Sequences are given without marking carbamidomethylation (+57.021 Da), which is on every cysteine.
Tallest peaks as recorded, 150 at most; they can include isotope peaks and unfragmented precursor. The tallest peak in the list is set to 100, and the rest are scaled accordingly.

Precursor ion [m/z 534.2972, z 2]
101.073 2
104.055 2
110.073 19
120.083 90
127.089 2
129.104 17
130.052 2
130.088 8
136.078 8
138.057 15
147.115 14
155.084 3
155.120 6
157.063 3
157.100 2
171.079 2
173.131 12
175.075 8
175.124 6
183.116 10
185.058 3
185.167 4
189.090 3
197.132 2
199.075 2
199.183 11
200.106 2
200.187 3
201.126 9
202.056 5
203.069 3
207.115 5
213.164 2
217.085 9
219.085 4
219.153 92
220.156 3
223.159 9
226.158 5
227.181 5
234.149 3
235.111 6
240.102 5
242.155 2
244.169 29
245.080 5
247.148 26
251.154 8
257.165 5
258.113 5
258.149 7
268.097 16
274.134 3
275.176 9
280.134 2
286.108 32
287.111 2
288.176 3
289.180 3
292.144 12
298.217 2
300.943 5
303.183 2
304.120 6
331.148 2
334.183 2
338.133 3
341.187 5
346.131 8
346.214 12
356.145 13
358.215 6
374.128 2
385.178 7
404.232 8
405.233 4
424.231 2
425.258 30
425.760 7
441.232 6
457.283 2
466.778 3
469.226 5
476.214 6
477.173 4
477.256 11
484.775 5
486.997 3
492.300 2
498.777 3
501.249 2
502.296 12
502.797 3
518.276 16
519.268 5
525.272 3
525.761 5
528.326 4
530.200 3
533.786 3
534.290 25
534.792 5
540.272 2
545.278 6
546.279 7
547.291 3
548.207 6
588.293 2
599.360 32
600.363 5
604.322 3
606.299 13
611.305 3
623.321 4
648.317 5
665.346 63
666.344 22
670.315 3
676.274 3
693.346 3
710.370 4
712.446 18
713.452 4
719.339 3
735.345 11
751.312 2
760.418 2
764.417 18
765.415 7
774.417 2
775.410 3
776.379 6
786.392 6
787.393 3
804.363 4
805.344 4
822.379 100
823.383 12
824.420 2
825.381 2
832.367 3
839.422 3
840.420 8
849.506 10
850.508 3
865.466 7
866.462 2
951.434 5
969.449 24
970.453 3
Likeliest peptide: AM(ox)HIAAVNPK
Probability: 99%
PTMs: oxidation on M2; Molecular formula: C46H78N14O13S; Calculated monoisotopic mass: 1066.5594 Da; Mass error: +19.2 ppm; Intensity explained: 23%; Backbone bonds with an ion: 9 of 9; Cleavage: one end was not made by the enzyme; Residues the ladder does not order: none
Fragment ions:
y1 +K 147.115
y2 +P 244.169
y3 +N 358.215
y4 +V 457.283
y5 +A 528.326
y6 +A 599.360
y7 +I 712.446
y8 +H 849.506
y8 2+ 425.258
y9 2+ +M(ox) 498.777
b2 +AM(ox) 219.085
b3 +H 356.145
b4 +I 469.226
b5 +A 540.272
b6 +A 611.305
b7 +V 710.370
b8 +N 824.420
y1-H2O 129.104
y1-NH3 130.088
y2-H2O 226.158
y3-NH3 341.187
y9-CH4SO 2+ 466.778
b2-CH4SO 155.084
b3-CH4SO 292.144
b3-H2O 338.133
b4-CH4SO 405.233
b8-CH4SO 760.418
a4 441.232
precursor-CH4SO 2+ 502.296
Imm-M 104.055
Imm-H 110.073
y8 2+ isotope 425.760
precursor-CH4SO 2+ isotope 502.797
y6 isotope 600.363
y7 isotope 713.452
y8 isotope 850.508

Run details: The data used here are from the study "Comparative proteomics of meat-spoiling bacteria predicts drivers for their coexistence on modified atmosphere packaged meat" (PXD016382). The sample: material: bacterial cells; medium: meat simulation medium; time: exponential growth phase. Proteolytic enzyme: trypsin. Data were collected with HCD fragmentation on Q Exactive HF-X.